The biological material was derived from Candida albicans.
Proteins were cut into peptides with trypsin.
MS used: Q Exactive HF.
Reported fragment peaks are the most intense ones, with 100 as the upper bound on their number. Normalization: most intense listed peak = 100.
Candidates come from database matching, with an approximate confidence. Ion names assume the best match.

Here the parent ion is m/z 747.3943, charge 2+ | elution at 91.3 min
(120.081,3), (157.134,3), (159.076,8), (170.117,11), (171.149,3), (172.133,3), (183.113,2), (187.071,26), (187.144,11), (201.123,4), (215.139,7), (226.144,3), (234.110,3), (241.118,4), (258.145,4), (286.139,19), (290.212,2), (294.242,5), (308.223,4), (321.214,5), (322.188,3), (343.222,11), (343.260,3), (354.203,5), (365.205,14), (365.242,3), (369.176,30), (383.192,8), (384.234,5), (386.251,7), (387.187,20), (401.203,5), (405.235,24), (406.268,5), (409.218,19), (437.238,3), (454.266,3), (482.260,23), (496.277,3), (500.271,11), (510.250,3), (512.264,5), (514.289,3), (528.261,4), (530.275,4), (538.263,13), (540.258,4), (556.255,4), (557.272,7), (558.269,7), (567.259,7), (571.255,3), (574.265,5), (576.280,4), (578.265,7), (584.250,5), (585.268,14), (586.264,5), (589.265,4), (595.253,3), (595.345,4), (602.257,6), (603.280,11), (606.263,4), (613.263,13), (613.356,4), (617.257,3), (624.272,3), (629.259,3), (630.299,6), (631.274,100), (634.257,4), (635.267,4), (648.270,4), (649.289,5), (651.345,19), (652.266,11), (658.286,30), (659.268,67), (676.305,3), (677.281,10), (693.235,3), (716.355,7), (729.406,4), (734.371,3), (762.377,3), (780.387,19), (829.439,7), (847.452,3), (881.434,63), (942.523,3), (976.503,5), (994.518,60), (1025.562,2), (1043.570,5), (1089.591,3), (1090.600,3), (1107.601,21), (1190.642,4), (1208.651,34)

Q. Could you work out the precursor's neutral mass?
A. Neutral mass = 2 × (m/z − 1.00728) = 1492.774 Da.

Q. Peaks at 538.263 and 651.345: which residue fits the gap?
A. The difference is 113.082, which corresponds to leucine or isoleucine (L/I), residue mass 113.084.

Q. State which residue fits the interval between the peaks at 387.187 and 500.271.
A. The gap amounts to 113.084; the matching residue is leucine or isoleucine (L/I) at residue mass 113.084.

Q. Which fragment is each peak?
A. 120.08 immonium F, 159.08 a2, 183.11 VT-H2O internal, 187.07 b2, 187.14 TL-CO internal, 201.12 VT internal, 215.14 TL internal, 258.15 a3, 286.14 b3, 322.19 y2, 369.18 b4-H2O, 387.19 b4, 409.22 y3, 482.26 b5-H2O, 500.27 b5, 538.26 y4, 595.35 b6-H2O, 613.36 b6, 651.35 y5, 762.38 y6-H2O, 780.39 y6, 881.43 y7, 976.50 y8-H2O, 994.52 y8, 1089.59 y9-H2O, 1090.60 y9-H2O iso1, 1107.60 y9, 1190.64 y10-H2O, 1208.65 y10

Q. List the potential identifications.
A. DAVTLLTELESRF
Confidence in the match: very strong, 99%

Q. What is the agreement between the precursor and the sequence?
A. The error is -2.2 ppm relative to the theoretical m/z of 747.3959.

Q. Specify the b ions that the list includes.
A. b2, b3, b4, b5 and b6.